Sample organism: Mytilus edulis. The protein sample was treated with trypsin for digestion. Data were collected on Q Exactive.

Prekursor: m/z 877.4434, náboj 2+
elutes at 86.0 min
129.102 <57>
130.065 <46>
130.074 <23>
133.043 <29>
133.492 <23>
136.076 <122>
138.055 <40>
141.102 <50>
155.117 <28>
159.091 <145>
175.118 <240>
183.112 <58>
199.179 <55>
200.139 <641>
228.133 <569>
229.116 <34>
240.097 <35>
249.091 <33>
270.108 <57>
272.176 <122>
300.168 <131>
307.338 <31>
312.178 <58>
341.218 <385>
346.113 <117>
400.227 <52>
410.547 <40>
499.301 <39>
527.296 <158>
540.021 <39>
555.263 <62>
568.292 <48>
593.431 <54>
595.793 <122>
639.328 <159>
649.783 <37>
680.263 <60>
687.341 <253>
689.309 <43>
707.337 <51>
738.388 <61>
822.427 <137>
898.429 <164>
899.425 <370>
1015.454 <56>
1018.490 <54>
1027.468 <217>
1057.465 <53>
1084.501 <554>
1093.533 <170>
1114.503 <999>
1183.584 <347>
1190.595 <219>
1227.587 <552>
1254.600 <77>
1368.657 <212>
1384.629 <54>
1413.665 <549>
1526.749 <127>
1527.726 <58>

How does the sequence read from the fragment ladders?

Precursor m/z 877.4434, charge 2+, neutral mass 1752.872 Da.

The y series goes from the C-terminus, and its starting value is water plus a proton (19.018):
y1 175.118: +156.100 = R
y2 312.178: +137.060 = H
y4 568.292: +256.114 = tentatively Q + Q
y5 639.328: +71.036 = A
y7 898.429: +259.101 = possibly C(+57.02) + V, or M + Q
y8 1027.468: +129.039 = E
y9 1114.503: +87.035 = S
y10 1227.587: +113.084 = L/I
y11 1413.665: +186.078 = W
y12 1526.749: +113.084 = L/I
Interval from the last y ion to the full peptide (MH+): 227.13 = possibly A + R, or L/I + N, or Q + V

b ladder, read from the N-terminal end, beginning with a proton (1.007):
b2 228.133: +227.126 = possibly A + R, or L/I + N, or Q + V
b3 341.218: +113.085 = L/I
b4 527.296: +186.078 = W

Reading, N- to C-terminus: [227.126 Da]LWLSE[259.101 Da]A[256.114 Da]HR (unresolved stretches are given as masses). Mass does not tell L from I, so L stands for either.

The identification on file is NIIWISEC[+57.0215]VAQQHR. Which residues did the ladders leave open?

NI weighs 227.127, for the gap of 227.126.
C[+57.0215]V weighs 259.099, for the gap of 259.101.
QQ weighs 256.117, for the gap of 256.114.
Calculated mass 1752.873 Da; observed 1752.872 Da.

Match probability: 99%
Peak annotations:
immonium C(cam): 133.043
immonium W: 159.091
y1: 175.118
a2: 200.139
b2: 228.133
int. IW-CO: 272.176
int. IW: 300.168
y2: 312.178
b3: 341.218
a4: 499.301
b4: 527.296
y4: 568.292
y5: 639.328
y11^2: 707.337
y7: 898.429
y8: 1027.468
y9: 1114.503
y10: 1227.587
y11: 1413.665
y12: 1526.749